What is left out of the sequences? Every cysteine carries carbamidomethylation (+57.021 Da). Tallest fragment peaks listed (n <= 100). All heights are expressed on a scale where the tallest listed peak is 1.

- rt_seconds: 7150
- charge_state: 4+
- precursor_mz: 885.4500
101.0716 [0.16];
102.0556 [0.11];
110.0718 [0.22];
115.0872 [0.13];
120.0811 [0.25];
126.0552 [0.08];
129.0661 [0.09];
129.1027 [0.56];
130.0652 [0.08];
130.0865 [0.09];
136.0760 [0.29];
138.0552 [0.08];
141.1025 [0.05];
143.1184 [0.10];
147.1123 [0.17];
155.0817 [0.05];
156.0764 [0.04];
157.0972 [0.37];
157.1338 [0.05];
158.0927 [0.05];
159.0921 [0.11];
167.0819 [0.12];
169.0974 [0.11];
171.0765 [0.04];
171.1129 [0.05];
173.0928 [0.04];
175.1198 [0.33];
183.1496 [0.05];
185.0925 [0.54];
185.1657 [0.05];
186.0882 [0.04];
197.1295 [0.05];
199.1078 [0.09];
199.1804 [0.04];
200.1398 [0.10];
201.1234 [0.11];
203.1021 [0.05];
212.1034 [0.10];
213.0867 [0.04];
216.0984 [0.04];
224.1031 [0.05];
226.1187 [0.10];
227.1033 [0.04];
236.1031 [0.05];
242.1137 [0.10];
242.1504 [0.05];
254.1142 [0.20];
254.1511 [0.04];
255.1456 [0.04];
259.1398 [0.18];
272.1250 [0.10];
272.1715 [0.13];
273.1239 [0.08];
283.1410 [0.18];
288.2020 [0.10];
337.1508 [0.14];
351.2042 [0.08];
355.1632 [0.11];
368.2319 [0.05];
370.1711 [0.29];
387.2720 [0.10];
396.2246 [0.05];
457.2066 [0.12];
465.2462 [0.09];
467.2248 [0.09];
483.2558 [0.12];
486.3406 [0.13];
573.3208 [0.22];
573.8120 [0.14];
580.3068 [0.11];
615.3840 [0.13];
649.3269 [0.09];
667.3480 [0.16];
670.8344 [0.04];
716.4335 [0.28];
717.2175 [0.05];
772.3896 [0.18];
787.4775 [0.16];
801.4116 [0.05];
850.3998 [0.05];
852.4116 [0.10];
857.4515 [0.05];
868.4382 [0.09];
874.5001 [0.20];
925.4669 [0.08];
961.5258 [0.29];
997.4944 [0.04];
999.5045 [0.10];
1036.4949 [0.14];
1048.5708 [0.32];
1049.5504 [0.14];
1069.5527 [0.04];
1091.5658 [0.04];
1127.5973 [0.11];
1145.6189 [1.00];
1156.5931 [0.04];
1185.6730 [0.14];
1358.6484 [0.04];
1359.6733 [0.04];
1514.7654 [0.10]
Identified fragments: {"175.1198": "y1", "288.2020": "y2", "387.2720": "y3", "486.3406": "y4", "615.3840": "y5", "716.4335": "y6", "787.4775": "y7", "874.5001": "y8", "961.5258": "y9", "1048.5708": "y10", "1145.6189": "y11", "573.3208": "y11 2+", "1514.7654": "y15", "801.4116": "y16 2+", "200.1398": "b2", "772.3896": "b7", "1069.5527": "b10", "1156.5931": "b11", "158.0927": "y1-NH3", "1127.5973": "y11-H2O", "868.4382": "b8-NH3", "483.2558": "b9-NH3 2+", "670.8344": "b13-H2O 2+", "186.0882": "int GGA", "212.1034": "int PGG", "224.1031": "int SPG-H2O", "242.1137": "int SPG", "242.1504": "int GAL", "254.1142": "int PSS-H2O", "272.1250": "int PSS", "283.1410": "int GQP", "370.1711": "int PSGQ", "396.2246": "int PGGAL", "467.2248": "int PSGQP", "101.0716": "immonium Q", "102.0556": "immonium E"}
Shortlist:
1) AKSQEEVLPSSTTPSPGGALSPSGQPSSSATEVVLR	90%
PTMs: none | Formula: C149H248N42O57 | Monoisotopic mass: 3537.7798 Da | Mass error: -2.5 ppm | Explained intensity: 45% | Protein's organism: Homo sapiens | Measured neutral mass: 3537.771 Da | Residues whose order the peaks leave open: A1-K2, S3-V7, L8-S10, T12-L20, P22-Q25

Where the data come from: Species: Homo sapiens. Recorded for this sample: material: peripheral blood mononuclear cells; treatment: inflammatory stimulation; extract: cytoplasmic protein fraction; method: Q Exactive, shotgun LC-MS/MS. Proteolysis was carried out with trypsin. The technique used to fragment the peptides was HCD.